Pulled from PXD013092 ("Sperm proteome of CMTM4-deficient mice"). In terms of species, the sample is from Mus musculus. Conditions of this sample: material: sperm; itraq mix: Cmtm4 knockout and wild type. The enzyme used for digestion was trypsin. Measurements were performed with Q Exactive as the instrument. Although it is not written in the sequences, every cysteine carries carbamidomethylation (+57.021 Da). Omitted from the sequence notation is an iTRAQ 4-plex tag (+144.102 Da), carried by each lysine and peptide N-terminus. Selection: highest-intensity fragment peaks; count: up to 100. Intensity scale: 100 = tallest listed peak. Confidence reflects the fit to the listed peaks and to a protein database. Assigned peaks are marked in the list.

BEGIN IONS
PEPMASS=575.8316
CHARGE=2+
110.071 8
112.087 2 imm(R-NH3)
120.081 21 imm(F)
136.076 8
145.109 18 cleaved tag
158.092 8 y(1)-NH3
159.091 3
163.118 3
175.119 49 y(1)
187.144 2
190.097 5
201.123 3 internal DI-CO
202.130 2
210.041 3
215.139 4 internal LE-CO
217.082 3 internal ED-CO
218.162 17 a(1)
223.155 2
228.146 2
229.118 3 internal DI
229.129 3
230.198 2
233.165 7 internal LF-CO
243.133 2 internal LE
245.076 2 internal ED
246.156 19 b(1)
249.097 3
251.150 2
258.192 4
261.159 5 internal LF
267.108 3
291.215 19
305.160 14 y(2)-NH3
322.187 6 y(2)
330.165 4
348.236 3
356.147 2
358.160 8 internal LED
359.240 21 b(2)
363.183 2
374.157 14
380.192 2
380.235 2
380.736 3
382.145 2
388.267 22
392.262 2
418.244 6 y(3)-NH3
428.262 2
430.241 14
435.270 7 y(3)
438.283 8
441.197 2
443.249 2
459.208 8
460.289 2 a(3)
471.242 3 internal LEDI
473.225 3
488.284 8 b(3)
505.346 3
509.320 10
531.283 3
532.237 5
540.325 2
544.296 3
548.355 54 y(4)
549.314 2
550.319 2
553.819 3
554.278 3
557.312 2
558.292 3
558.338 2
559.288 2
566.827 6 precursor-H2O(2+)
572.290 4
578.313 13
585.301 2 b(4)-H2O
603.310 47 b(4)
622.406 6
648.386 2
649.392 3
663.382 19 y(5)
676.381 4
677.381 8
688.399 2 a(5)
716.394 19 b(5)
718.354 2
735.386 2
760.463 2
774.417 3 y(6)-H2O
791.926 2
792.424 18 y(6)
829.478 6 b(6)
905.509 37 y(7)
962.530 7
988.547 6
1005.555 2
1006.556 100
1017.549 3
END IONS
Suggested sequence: TLEDILFR
Assignment confidence: firm
Precursor mass error: -2.5 ppm | Explained intensity: 54% | Source protein: Fibrinogen gamma chain (Fgg, Q8VCM7) | Neutral mass: 1149.649 Da | Residues whose order the peaks leave open: none